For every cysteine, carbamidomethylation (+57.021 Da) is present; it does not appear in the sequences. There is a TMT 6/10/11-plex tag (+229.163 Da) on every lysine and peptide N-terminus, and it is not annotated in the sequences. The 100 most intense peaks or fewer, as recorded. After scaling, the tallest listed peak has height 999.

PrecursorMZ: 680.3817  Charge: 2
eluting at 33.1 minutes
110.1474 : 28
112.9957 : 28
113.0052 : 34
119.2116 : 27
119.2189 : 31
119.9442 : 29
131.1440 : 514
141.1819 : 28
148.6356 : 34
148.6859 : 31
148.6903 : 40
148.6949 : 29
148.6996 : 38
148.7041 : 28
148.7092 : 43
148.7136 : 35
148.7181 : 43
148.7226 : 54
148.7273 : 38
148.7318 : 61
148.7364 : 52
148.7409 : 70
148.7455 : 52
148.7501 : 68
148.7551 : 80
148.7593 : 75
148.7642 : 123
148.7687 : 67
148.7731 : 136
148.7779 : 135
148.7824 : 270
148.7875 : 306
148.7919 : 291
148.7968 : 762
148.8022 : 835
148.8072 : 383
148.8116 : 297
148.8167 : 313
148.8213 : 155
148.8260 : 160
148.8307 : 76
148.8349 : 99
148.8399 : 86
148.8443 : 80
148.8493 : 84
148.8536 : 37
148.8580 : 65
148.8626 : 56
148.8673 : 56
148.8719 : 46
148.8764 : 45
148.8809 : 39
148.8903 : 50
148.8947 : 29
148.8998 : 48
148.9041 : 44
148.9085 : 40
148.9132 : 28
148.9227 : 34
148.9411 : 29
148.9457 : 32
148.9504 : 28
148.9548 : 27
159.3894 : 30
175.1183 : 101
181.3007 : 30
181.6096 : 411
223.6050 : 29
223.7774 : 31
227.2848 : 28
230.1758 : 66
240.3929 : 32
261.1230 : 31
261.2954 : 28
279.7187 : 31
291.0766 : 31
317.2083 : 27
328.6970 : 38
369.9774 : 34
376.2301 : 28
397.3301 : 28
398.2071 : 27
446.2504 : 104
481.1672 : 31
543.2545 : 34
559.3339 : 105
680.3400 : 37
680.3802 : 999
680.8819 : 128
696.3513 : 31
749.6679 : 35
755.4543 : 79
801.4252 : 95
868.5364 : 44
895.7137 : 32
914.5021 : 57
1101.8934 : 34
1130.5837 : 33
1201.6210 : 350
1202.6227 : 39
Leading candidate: SELPVLMGER (about even, 50%)
Measured neutral mass: 1358.749 Da
Peak labels: 131.1440 (reporter), 175.1183 (y1+), 317.2083 (b1+), 446.2504 (b2+), 559.3339 (b3+), 680.3802 (p++), 680.8819 (p++ M+1), 755.4543 (b5+), 801.4252 (y7+), 868.5364 (b6+), 914.5021 (y8+)

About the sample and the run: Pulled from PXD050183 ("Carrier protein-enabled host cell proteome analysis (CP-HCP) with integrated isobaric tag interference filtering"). The sample was prepared from Escherichia coli. Sample conditions: strain: DH5-alpha; material: cell lysate digest; medium: LB broth. Enzyme used for proteolysis: trypsin. The fragmentation method was HCD, and the measurements were made on Orbitrap Fusion.